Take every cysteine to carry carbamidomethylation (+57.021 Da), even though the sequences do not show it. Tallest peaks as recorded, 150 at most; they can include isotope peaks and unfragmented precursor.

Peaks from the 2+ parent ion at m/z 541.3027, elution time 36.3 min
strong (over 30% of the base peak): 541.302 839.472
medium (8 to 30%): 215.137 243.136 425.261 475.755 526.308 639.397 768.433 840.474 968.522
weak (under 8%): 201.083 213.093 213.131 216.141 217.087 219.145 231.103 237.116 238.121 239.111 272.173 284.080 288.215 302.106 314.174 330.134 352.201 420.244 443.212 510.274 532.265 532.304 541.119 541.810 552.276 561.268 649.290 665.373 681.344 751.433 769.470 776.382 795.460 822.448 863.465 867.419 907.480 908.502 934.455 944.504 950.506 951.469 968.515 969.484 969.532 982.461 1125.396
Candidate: LEAELTHIR [99%]
Modified residues: none; Formula: C47H80N14O15; Mass error: -1.8 ppm; Share of listed intensity explained: 72%; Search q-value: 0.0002; Precursor neutral mass: 1080.591 Da; Order not fixed by the main ion series: H7-I8
Assigned peaks: 215.137 is a2; 216.141 is a2 13C; 243.136 is b2; 314.174 is b3; 420.244 is y7++; 425.261 is y3; 443.212 is b4; 475.755 is y8-H2O++; 526.308 is y4; 532.304 is prec-H2O++; 541.302 is prec++; 639.397 is y5; 768.433 is y6; 776.382 is b7-H2O; 822.448 is y7-NH3; 839.472 is y7; 840.474 is y7 13C; 907.480 is b8; 950.506 is y8-H2O; 968.515 is y8

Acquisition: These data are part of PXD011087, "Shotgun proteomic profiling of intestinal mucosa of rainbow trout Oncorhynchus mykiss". organism=Oncorhynchus mykiss. Rainbow trout were bath-exposed to Yersinia ruckeri biotype 1 (CSF007-82) or biotype 2 (A7959-11), or mock-exposed to sterile broth, and the posterior intestinal mucosa was sampled to profile proteome changes. Pools of three fish form three biological replicates per group; these runs are the information-dependent acquisition runs at 3 days post exposure. Conditions of this sample: material: posterior intestinal mucosa; treatment: Yersinia ruckeri biotype 2 (A7959-11) bath exposure; time: 3 days post exposure; extract: FASP tryptic digest. Proteins were subjected to digestion with trypsin. Acquired on TripleTOF 5600.